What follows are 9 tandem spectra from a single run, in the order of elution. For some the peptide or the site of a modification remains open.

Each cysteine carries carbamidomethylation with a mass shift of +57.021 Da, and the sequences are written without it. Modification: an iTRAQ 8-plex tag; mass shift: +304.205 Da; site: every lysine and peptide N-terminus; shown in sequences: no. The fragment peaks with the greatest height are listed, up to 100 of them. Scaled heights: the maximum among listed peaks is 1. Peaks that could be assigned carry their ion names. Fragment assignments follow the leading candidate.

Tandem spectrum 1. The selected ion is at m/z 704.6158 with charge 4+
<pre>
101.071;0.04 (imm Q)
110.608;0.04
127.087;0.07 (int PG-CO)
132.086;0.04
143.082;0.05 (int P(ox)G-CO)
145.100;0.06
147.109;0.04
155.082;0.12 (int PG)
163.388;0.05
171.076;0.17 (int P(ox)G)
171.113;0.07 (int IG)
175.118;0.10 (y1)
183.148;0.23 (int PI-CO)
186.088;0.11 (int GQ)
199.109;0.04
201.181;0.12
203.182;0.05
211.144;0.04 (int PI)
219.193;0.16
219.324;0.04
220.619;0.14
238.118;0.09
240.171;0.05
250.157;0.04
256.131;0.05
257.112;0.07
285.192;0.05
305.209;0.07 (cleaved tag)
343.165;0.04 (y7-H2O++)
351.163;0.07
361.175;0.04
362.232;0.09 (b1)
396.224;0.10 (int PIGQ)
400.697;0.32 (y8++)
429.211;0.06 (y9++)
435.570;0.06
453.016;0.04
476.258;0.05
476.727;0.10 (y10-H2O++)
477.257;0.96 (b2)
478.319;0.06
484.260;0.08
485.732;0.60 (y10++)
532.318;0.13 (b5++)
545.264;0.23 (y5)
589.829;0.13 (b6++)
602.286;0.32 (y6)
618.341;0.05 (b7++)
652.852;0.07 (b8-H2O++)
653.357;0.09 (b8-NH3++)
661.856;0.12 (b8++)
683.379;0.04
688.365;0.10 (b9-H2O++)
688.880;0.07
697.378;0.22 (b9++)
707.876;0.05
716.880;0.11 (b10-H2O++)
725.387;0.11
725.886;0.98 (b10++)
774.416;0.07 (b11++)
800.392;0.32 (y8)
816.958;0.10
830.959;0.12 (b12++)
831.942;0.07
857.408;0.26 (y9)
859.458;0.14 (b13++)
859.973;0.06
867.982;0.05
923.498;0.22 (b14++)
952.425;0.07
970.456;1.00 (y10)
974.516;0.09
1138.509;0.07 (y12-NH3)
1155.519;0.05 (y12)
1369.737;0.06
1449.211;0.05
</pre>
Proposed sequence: GDPGKDGSAGPIGQP(ox)GPTGPSGER
Estimated confidence: 90%
Modifications: oxidation on P15; Backbone bonds with an ion: 17 of 23; Residues whose order the peaks leave open: P3-K5, P17-T18, P20-E23

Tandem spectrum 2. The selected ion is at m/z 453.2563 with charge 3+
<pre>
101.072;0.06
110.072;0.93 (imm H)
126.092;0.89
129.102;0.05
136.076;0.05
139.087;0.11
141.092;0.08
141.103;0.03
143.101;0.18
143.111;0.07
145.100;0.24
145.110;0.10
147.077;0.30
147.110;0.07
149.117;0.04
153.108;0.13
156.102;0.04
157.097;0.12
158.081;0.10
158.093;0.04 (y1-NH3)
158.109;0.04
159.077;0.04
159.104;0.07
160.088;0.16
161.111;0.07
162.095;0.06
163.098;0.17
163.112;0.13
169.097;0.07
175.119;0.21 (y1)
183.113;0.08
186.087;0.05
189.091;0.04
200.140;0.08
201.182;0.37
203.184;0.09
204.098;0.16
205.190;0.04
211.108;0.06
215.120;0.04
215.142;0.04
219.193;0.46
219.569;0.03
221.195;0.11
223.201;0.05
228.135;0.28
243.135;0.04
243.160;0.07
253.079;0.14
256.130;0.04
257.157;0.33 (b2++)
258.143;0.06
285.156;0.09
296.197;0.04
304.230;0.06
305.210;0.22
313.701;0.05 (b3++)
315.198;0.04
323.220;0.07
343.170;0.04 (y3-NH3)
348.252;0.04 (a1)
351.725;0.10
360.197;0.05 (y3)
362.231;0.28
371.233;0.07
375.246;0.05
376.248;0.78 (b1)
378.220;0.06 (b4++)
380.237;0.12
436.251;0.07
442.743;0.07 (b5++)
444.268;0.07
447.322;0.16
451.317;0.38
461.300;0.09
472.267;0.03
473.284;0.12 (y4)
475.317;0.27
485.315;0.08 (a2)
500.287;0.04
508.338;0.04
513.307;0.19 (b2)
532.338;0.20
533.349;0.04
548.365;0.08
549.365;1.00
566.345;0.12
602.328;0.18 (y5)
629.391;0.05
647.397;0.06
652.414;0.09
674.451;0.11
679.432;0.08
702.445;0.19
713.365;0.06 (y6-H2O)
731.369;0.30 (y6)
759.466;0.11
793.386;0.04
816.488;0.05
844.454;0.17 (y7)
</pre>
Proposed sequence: AHLEELNAR isolated at M+1
Estimated confidence: 99%
Modifications: only the fixed ones; Backbone bonds with an ion: 7 of 8; Residues whose order the peaks leave open: N7-A8

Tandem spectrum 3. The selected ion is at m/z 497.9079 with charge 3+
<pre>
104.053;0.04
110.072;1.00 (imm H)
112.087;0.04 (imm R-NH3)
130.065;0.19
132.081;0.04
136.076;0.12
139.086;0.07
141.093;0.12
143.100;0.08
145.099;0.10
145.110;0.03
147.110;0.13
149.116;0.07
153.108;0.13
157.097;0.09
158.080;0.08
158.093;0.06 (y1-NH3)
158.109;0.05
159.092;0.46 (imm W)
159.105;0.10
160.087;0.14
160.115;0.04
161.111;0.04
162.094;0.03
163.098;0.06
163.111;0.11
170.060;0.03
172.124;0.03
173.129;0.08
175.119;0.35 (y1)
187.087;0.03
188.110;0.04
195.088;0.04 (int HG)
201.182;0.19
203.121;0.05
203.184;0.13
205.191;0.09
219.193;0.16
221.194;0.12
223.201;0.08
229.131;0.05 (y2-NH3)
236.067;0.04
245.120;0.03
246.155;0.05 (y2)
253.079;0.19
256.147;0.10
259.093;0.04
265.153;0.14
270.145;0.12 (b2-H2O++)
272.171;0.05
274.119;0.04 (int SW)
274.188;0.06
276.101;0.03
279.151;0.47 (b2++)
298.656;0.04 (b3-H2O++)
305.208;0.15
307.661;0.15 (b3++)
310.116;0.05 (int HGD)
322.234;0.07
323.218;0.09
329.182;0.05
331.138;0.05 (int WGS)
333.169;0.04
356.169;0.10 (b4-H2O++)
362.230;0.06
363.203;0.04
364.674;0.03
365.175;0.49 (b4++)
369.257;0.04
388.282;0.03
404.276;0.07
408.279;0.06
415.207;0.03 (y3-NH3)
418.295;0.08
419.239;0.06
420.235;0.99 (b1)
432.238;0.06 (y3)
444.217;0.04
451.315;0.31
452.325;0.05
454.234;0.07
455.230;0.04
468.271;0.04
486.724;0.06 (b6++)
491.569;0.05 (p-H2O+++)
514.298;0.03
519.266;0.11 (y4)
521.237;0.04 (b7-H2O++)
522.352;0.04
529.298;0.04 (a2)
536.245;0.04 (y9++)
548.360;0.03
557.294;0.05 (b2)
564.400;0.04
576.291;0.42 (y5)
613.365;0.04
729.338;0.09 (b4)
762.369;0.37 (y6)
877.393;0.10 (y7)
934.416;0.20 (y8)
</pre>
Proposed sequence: DHGDWGSWAR isolated at M+1
Estimated confidence: 99%
Modifications: only the fixed ones; Backbone bonds with an ion: 9 of 9; Residues whose order the peaks leave open: none

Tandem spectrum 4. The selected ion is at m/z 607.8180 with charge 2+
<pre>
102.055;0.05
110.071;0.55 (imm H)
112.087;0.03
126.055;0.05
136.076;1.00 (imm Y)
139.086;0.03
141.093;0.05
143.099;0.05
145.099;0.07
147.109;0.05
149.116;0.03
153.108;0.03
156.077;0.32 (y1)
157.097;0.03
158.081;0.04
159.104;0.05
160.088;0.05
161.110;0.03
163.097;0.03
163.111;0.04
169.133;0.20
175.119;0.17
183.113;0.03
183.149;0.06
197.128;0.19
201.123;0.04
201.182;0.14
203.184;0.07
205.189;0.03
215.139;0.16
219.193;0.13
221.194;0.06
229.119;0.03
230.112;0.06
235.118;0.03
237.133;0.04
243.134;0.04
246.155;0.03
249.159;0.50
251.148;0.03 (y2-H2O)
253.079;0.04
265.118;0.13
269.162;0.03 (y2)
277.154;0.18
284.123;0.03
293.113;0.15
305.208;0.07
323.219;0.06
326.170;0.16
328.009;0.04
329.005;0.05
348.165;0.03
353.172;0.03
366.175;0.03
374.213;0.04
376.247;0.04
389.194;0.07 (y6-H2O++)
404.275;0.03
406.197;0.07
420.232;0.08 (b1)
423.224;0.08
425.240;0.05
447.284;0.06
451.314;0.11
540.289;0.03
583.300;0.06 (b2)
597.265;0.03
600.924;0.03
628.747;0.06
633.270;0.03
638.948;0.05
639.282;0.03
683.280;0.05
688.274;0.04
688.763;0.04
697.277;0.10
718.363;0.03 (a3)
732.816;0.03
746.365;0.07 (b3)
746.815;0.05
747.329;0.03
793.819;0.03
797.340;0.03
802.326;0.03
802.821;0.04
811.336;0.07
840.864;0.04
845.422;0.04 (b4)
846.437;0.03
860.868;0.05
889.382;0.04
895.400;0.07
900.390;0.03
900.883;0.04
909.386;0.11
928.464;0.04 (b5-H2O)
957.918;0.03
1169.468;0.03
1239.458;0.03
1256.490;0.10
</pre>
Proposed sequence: DYYVTIH
Estimated confidence: 70%

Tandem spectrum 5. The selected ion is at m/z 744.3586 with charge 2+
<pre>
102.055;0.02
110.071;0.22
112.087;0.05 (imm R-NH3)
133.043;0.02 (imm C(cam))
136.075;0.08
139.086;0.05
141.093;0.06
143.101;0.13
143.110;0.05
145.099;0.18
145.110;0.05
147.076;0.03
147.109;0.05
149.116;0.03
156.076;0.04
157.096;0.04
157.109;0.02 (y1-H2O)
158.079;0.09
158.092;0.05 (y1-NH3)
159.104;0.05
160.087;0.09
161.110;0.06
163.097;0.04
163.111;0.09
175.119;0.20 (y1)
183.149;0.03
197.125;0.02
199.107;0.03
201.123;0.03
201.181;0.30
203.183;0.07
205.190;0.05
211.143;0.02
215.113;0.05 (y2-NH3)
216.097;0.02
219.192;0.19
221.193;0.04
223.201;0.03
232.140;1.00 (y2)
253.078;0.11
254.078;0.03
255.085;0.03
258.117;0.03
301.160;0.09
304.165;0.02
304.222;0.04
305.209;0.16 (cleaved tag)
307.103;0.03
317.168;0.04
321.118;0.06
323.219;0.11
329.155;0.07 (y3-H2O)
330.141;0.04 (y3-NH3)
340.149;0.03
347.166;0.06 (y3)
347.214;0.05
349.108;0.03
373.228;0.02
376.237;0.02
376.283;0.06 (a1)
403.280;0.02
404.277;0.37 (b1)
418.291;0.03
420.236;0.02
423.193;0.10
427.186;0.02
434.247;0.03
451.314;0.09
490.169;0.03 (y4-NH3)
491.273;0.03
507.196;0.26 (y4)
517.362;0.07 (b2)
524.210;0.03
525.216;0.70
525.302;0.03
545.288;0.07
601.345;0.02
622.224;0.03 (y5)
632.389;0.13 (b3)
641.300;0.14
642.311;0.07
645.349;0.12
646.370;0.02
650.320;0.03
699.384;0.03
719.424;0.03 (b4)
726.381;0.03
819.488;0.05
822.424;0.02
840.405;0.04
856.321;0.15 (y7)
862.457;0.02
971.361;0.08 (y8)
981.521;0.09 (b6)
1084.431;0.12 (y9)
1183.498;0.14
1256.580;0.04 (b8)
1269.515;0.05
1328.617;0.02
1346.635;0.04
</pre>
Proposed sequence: VIDSFDCN(deam)GR
Estimated confidence: 99%
Modifications: deamidation on N8; Backbone bonds with an ion: 9 of 9; Residues whose order the peaks leave open: none

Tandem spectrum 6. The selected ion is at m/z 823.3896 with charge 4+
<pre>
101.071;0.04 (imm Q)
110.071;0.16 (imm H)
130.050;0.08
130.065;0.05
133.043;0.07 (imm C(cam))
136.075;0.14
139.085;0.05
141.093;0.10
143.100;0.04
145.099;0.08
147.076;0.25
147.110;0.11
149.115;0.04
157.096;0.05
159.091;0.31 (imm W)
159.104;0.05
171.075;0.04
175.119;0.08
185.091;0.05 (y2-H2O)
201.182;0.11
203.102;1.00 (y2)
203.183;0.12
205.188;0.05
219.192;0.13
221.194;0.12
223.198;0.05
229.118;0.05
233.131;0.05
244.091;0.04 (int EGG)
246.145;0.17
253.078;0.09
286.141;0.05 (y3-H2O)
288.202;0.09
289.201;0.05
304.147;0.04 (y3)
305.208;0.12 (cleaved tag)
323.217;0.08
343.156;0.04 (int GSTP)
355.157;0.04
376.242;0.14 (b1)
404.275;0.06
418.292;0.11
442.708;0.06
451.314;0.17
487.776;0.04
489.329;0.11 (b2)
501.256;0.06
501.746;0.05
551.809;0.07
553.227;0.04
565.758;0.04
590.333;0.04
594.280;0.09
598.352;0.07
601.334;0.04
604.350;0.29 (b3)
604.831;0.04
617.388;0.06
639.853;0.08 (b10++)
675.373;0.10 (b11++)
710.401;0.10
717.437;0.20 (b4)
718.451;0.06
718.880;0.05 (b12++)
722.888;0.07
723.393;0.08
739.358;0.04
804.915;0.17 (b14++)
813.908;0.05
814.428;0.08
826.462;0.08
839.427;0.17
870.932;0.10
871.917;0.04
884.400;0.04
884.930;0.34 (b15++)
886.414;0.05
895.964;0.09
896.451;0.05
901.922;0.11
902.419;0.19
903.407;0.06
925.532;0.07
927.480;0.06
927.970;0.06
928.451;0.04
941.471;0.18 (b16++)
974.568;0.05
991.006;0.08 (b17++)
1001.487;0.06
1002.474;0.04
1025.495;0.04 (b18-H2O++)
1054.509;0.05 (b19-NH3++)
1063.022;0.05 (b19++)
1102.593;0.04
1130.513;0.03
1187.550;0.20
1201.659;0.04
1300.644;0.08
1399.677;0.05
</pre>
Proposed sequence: AIDIPAQGHAASGDCIVSGWGTTSEGGSTPS
Estimated confidence: 90%
Modifications: only the fixed ones; Backbone bonds with an ion: 14 of 30; Residues whose order the peaks leave open: P5-A10, G13-D14, S18-G19, W20-S28, P30-S31

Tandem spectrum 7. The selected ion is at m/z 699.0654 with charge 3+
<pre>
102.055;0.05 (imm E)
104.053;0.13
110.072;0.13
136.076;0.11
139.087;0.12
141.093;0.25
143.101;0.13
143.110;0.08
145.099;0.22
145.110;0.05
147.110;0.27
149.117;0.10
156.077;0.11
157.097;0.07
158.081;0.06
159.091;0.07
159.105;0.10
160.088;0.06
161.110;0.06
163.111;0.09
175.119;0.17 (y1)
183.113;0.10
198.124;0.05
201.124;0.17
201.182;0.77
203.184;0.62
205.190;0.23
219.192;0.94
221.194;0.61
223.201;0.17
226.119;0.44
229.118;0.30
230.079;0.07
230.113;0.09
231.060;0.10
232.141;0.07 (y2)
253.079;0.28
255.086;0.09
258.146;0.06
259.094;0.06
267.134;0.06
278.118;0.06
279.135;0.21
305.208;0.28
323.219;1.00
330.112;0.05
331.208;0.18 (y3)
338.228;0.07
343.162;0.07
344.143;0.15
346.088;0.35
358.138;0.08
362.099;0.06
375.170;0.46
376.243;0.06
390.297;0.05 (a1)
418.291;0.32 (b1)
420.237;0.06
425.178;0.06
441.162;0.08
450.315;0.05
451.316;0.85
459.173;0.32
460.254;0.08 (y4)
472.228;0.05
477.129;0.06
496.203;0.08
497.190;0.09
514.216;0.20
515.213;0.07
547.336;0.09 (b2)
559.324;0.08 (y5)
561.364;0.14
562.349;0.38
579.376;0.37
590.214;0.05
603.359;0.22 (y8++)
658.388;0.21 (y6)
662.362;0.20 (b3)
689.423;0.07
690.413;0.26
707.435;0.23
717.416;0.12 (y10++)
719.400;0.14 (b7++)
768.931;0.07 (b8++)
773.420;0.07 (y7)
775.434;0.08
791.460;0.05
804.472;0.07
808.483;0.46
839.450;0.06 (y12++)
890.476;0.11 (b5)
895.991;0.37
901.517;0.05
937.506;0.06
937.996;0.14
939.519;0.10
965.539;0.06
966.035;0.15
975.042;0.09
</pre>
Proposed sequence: LEDLDKDVVEVGR
Estimated confidence: 90%
Modifications: only the fixed ones; Backbone bonds with an ion: 11 of 12; Residues whose order the peaks leave open: L4-D5

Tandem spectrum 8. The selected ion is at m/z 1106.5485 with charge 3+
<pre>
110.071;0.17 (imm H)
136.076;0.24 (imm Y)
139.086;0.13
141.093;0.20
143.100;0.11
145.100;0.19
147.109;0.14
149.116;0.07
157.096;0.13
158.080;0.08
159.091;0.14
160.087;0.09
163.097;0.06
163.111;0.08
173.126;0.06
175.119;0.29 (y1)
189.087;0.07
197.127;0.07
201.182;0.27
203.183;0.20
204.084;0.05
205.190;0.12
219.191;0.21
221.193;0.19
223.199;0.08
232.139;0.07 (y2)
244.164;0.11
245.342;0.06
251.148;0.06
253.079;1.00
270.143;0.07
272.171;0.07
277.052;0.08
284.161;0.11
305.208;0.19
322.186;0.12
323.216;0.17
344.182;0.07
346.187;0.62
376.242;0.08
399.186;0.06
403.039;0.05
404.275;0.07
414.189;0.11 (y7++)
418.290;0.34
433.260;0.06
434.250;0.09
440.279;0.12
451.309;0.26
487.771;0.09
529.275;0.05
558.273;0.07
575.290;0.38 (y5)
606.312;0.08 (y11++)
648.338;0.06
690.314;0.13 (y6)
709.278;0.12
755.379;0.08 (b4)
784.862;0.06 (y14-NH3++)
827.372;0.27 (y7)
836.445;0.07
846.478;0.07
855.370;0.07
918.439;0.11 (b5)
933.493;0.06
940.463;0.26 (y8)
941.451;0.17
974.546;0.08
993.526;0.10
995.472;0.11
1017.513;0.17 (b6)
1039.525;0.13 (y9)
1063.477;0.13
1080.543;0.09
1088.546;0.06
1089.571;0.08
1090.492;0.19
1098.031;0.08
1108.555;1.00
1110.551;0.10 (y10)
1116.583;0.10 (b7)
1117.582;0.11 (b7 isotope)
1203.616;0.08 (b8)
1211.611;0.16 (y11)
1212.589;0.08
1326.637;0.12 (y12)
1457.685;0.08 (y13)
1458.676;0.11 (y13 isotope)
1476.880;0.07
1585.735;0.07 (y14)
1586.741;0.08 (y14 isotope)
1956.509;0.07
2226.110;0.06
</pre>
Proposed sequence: TDAYYVVSTLSEVQMDTAVIHDNTQGR
Estimated confidence: 99%
Modifications: only the fixed ones; Backbone bonds with an ion: 17 of 26; Residues whose order the peaks leave open: T1-Y4, T9-V13, N23-Q25

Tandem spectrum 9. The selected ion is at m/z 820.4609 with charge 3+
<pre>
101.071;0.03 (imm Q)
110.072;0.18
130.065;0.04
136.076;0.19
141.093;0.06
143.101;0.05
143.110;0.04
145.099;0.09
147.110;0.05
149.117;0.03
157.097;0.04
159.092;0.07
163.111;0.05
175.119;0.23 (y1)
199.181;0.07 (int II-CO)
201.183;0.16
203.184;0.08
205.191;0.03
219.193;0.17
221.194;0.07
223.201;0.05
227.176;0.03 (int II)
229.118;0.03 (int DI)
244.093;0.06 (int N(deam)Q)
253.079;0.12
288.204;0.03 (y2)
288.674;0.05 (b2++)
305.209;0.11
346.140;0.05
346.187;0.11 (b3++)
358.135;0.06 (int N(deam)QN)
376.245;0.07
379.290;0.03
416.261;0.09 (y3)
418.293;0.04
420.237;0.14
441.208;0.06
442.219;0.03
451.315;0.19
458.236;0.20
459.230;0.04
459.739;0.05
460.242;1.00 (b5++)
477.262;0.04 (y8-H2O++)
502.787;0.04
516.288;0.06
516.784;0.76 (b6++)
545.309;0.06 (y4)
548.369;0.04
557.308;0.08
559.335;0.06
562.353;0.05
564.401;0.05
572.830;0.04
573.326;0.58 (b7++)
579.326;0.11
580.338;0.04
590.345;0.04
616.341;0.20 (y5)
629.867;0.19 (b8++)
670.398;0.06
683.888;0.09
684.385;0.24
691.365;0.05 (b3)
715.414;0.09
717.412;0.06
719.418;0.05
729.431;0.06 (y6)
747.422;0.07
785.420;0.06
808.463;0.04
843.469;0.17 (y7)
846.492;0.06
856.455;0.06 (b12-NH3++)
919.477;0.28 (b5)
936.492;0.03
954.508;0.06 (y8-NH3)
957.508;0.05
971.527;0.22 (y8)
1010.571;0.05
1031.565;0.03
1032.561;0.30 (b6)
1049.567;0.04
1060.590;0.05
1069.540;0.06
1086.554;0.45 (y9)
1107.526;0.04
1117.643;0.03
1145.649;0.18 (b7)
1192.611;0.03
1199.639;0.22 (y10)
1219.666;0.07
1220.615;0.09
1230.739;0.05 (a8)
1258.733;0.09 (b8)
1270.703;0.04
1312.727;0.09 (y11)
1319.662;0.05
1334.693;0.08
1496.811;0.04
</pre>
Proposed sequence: RDDIDIILIN(deam)QNIAEQIR isolated at M+2
Estimated confidence: 90%
Modifications: deamidation on N10; Backbone bonds with an ion: 15 of 17; Residues whose order the peaks leave open: R1-D2, I4-D5

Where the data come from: Sample species: Penaeus vannamei. Sample details: material: hepatopancreas; treatment: white spot syndrome virus infection; time: 12 h post infection. Proteins were subjected to digestion with trypsin. Instrument = Q Exactive HF.